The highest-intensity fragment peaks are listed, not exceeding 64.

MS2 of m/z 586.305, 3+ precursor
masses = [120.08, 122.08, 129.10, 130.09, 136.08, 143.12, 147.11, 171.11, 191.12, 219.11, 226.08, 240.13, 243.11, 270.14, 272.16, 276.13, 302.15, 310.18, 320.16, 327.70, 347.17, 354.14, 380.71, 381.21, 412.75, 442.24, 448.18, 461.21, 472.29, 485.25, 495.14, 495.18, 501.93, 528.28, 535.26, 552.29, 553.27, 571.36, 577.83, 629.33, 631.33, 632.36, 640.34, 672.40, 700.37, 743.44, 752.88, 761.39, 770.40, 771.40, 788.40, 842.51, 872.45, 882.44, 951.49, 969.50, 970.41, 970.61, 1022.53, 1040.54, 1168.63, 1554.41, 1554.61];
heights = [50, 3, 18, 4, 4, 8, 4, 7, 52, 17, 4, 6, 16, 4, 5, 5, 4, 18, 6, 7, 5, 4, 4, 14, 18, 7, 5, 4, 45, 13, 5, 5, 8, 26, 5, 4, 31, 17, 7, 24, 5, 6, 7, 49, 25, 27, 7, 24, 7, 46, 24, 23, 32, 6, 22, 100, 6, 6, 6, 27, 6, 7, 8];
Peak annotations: 147.11 (y1), 310.18 (y2), 381.21 (y3), 528.28 (y4), 629.33 (y5), 700.37 (y6), 771.40 (y7), 872.45 (y8), 969.50 (y9), 485.25 (y9 2+), 1040.54 (y10), 1168.63 (y11), 219.11 (b2), 347.17 (b3), 461.21 (b4), 788.40 (b7), 129.10 (y1-H2O), 130.09 (y1-NH3), 951.49 (y9-H2O), 1022.53 (y10-H2O), 761.39 (y14-NH3 2+), 770.40 (b7-H2O), 191.12 (a2), 243.11 (internal QN), 270.14 (internal APT), 276.13 (internal FQ), 302.15 (internal ATF-H2O), 320.16 (internal ATF), 442.24 (internal NQKA), 120.08 (imm F), 136.08 (imm Y)
Leading candidate: AFQNQKAPTAATFAYK
Reliability: confident
Modified residues: none | Chemical formula: C81H121N21O23 | Bond coverage: 14 of 15 | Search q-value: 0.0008 | Source protein: Intraflagellar transport protein 57 (SS50377_18650, V6LDQ8) | Location: 30-45 | Neutral mass: 1755.893 Da

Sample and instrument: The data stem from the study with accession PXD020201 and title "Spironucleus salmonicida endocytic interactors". Derived from Spironucleus salmonicida. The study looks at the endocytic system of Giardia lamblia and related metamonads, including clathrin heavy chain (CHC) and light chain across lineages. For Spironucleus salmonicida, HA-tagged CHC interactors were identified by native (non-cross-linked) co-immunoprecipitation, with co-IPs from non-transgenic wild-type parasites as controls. Conditions of this sample: extract: native anti-HA co-immunoprecipitation eluate. Cleavage enzyme: trypsin. Spectrometer: Orbitrap Fusion Lumos.